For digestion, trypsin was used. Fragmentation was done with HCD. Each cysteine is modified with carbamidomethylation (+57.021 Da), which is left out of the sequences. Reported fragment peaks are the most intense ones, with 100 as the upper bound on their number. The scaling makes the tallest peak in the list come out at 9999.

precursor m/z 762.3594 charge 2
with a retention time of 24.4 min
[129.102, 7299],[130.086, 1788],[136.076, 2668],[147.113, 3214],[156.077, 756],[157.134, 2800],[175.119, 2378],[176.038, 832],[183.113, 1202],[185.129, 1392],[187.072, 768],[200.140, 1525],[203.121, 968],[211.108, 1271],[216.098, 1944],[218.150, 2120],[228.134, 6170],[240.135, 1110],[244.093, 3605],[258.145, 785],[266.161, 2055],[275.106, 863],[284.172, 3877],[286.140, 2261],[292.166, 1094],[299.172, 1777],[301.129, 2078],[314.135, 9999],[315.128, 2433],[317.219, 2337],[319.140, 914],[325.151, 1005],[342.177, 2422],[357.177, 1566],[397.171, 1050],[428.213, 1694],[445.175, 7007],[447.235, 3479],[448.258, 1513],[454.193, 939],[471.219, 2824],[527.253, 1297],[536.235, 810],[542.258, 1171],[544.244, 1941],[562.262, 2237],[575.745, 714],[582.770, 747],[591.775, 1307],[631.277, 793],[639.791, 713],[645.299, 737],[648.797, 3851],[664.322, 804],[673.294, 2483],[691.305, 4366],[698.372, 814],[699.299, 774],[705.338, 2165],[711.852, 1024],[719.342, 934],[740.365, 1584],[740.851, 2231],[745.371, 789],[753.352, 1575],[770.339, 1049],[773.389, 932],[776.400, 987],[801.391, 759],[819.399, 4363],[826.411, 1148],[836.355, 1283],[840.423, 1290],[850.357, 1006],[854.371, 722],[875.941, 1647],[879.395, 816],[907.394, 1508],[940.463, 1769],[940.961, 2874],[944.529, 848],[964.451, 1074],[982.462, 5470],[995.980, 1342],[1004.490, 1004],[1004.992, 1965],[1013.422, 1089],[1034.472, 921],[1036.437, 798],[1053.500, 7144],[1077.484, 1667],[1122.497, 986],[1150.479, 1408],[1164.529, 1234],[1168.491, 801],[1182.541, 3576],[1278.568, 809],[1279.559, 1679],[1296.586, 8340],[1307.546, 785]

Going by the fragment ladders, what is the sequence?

The precursor, m/z 762.3594 with charge state 2+, has neutral mass 1522.704 Da.

y series, reading in from the C-terminus, initial value water plus a proton (19.018):
y1 147.113: +128.095 = K
y2 284.172: +137.059 = H
y3 447.235: +163.063 = Y
y4 562.262: +115.027 = D
y5 691.305: +129.043 = E
y6 819.399: +128.094 = K
y7 982.462: +163.063 = Y
y8 1053.500: +71.038 = A
y9 1182.541: +129.041 = E
y10 1296.586: +114.045 = N
Between the last y ion and the whole peptide (MH+): 227.13 = tentatively A + R, or L/I + N, or Q + V, order unknown

From a start of one proton (1.007), the b ions read from the N-terminal end:
b2 228.134: +227.127 = tentatively A + R, or L/I + N, or Q + V, order unknown
b3 342.177: +114.043 = N
b4 471.219: +129.042 = E
b5 542.258: +71.039 = A
b(n) 1077.484: +535.226 = unidentified residues
Last b -> MH+ - H2O (whole peptide): 428.22 = unidentified residues

The steps fix (227.127 Da)NEAYKEDYHK, where a mass stands for residues that they leave open.

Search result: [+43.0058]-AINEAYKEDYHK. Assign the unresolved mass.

227.127: [+43.0058]-AI, 227.127 by calculation
Peptide mass: 1522.705 Da (calculated).

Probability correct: 99%
Explained peaks: 129.102: y1-H2O; 130.086: y1-NH3; 136.076: imm. Y; 147.113: y1; 200.140: a2; 216.098: internal NE-CO; 228.134: b2; 240.135: internal KE-H2O; 244.093: internal NE; 258.145: internal KE; 266.161: y2-H2O; 284.172: y2; 292.166: internal YK; 301.129: internal YH; 315.128: internal NEA; 325.151: b3-NH3; 342.177: b3; 357.177: internal INE; 428.213: internal INEA; 447.235: y3; 454.193: b4-NH3; 471.219: b4; 527.253: y8++; 536.235: internal YKED; 542.258: b5; 562.262: y4; 582.770: y9-H2O++; 591.775: y9++; 639.791: y10-H2O++; 648.797: y10++; 673.294: y5-H2O; 691.305: y5; 705.338: y11++; 753.352: precursor-H2O++; 801.391: y6-H2O; 819.399: y6; 964.451: y7-H2O; 982.462: y7; 1053.500: y8; 1077.484: b9; 1164.529: y9-H2O; 1182.541: y9; 1278.568: y10-H2O; 1279.559: y10-NH3; 1296.586: y10